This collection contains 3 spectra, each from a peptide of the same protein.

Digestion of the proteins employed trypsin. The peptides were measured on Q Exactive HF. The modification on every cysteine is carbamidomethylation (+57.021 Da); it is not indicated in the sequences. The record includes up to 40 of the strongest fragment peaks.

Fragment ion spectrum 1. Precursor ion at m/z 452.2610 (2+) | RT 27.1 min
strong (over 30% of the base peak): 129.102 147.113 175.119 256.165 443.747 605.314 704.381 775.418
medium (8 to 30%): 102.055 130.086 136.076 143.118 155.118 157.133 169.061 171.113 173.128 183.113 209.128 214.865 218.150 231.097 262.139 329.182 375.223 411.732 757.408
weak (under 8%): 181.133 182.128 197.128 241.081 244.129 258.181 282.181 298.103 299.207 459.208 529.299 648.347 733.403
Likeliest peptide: KAVTELDK (0.99)
Peak assignments: 102.055 is imm(E), 129.102 is y1-H2O, 130.086 is y1-NH3, 143.118 is int(AV-CO), 147.113 is y1, 171.113 is int(AV), 182.128 is b2-H2O, 183.113 is b2-NH3, 231.097 is int(TE), 244.129 is y2-H2O, 262.139 is y2, 282.181 is b3-NH3, 299.207 is b3, 375.223 is y3, 443.747 is precursor-NH3^2, 459.208 is int(TELD), 529.299 is b5, 605.314 is y5, 704.381 is y6, 757.408 is b7, 775.418 is y7

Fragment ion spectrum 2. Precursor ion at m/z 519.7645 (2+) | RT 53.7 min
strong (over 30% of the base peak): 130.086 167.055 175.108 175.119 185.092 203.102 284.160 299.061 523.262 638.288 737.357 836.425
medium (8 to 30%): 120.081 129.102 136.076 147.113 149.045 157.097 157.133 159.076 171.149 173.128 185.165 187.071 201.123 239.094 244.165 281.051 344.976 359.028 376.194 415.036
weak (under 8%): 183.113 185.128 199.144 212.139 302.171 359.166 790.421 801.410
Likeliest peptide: TTVVDFSNR (0.99)
Peak assignments: 120.081 is imm(F), 171.149 is int(VV-CO), 173.128 is int(TV-CO), 175.108 is a2, 175.119 is y1, 183.113 is int(TV-H2O), 185.092 is b2-H2O, 199.144 is int(VV), 201.123 is int(TV), 203.102 is b2, 284.160 is b3-H2O, 302.171 is b3, 359.166 is y3-NH3, 376.194 is y3, 523.262 is y4, 638.288 is y5, 737.357 is y6, 836.425 is y7

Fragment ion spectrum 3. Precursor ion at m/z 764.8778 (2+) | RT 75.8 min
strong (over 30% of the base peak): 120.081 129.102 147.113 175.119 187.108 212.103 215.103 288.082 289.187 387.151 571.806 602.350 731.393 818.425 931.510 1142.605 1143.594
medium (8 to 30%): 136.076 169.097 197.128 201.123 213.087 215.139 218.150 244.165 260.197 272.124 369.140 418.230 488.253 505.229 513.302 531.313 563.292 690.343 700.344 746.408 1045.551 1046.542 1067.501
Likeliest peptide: VDGDPNLSAALEEAK (0.99)
Peak assignments: 129.102 is y1-H2O, 147.113 is y1, 187.108 is a2, 201.123 is y2-NH3, 212.103 is int(PN), 213.087 is int(DP), 215.103 is b2, 218.150 is y2, 272.124 is b3, 288.082 is int(DGD), 369.140 is b4-H2O, 387.151 is b4, 563.292 is y11-NH3^2, 571.806 is y11^2, 731.393 is y7, 818.425 is y8, 931.510 is y9, 1045.551 is y10, 1142.605 is y11

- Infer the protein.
  Hemicentin-1 (HMCN1, A0A2B4SKM3).